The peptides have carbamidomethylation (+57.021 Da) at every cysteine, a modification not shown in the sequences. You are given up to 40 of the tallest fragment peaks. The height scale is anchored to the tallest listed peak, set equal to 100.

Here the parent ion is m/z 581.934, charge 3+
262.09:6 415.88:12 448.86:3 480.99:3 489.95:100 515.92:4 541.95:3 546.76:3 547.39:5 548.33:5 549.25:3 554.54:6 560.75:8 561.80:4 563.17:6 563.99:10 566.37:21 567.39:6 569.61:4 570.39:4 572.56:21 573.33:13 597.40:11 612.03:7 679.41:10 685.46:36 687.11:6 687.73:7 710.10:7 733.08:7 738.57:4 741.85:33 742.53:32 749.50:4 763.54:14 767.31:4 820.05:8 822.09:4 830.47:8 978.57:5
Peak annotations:
830.47  y7
415.88  y7++
612.03  y11++
685.46  y12++
741.85  y13++
822.09  y14++
262.09  b2
710.10  b6
767.31  b7
Peptide matches: {"TCIM(ox)GMGFPTDNQKK": "75%", "TCIMGM(ox)GFPTDNQKK": "25%"}
Too few site-determining ions to place the modification firmly.
Protein's organism: Chlamydomonas reinhardtii | Measured neutral mass: 1742.780 Da

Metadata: The biological material was derived from Chlamydomonas reinhardtii. Sample details: run type: fraction series; strain: UTEX 2337 (cell wall-less); material: whole cells; extract: nuclear extract (CelLytic PN kit); method: size exclusion fractionation (BioSep-SEC-s4000), Orbitrap Fusion; fraction: 27. Protein cleavage by trypsin. MS2 resolution: low (0.5 m/z tolerance).